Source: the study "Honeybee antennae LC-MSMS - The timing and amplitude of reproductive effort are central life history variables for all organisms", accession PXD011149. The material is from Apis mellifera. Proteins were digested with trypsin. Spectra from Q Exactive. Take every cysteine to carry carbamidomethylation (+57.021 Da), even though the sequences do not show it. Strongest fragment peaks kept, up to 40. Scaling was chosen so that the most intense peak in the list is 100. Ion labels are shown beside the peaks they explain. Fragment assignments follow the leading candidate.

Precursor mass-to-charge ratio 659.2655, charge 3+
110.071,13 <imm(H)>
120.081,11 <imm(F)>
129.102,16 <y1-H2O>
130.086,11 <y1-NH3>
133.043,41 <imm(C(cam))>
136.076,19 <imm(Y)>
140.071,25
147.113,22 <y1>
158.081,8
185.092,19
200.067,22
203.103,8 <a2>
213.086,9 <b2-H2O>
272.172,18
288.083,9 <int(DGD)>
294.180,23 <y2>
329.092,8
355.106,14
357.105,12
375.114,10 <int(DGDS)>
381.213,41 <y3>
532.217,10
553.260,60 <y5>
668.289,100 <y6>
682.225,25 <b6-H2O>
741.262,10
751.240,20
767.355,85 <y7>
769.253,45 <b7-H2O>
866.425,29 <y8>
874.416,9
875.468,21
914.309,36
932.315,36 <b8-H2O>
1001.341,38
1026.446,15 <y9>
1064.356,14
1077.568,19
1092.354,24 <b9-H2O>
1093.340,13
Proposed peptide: ETCGDHSYCVVDGDSFK - secure, 99%
PTMs: only the fixed ones | Formula: C81H118N22O32S2 | Precursor error: +1.2 ppm | Backbone bonds with an ion: 8 of 16 | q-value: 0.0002 | From protein: LOW QUALITY PROTEIN: nidogen-2 (LOC408797, A0A7M7L2C4) | Protein positions: 637-653 | Taxon: Apis mellifera